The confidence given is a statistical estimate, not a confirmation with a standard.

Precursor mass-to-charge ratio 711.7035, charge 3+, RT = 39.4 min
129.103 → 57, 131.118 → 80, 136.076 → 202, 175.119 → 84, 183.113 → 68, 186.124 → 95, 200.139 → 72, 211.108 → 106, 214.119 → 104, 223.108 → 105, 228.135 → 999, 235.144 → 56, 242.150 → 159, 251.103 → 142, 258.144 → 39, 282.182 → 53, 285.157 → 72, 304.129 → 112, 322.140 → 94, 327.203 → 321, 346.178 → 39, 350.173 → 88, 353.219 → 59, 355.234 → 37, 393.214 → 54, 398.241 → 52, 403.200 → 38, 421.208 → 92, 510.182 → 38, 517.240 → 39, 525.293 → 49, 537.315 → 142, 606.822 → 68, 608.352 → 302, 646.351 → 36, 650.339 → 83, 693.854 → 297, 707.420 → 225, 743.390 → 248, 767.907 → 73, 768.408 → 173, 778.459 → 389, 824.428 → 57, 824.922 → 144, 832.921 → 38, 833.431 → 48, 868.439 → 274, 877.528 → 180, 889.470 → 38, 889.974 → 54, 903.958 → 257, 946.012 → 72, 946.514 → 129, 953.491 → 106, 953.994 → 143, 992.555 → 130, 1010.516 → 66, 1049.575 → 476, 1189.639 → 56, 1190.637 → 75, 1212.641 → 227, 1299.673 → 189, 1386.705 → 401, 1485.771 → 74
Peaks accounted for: 175.119 [y1], 537.315 [y4], 608.352 [y5], 707.420 [y6], 778.459 [y7], 877.528 [y8], 992.555 [y9], 1049.575 [y10], 525.293 [y10++], 1212.641 [y11], 606.822 [y11++], 1299.673 [y12], 650.339 [y12++], 1386.705 [y13], 693.854 [y13++], 1485.771 [y14], 743.390 [y14++], 824.922 [y15++], 868.439 [y16++], 903.958 [y17++], 953.491 [y18++], 1010.516 [y19++], 228.135 [b2], 327.203 [b3], 398.241 [b4], 211.108 [b2-NH3], 200.139 [a2], 186.124 [internal NV-CO], 214.119 [internal NV], 223.108 [internal SY-CO], 242.150 [internal AVA], 251.103 [internal SY], 258.144 [internal VAS], 285.157 [internal NVA], 304.129 [internal ASY-H2O], 322.140 [internal ASY], 350.173 [internal SYV], 421.208 [internal VASY], 136.076 [Y immonium], 953.994 [y18++ M+1]
Potential peptides:
#1 INVASYVSSYGDVAVASFKR (very strong)
Elemental formula: C96H149N25O30 | Calculated mass: 2132.0902 Da | Precursor error: -0.7 ppm | Bond coverage: 17 of 19 | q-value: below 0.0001 | Source protein: Elongation factor Ts (tsf, F0RC27) | Location: 298-317 | Organism: Cellulophaga lytica | Order taken from the database: S17-K19

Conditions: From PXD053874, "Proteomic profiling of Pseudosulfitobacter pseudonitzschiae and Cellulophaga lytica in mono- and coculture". The study's record names Cellulophaga lytica and Pseudosulfitobacter pseudonitzschiae. Conditions of this sample: material: cells from agar colonies; medium: RMAR agar (1.2% agar). Proteins were proteolysed with trypsin. Instrument = Orbitrap Exploris 480; fragmentation = HCD.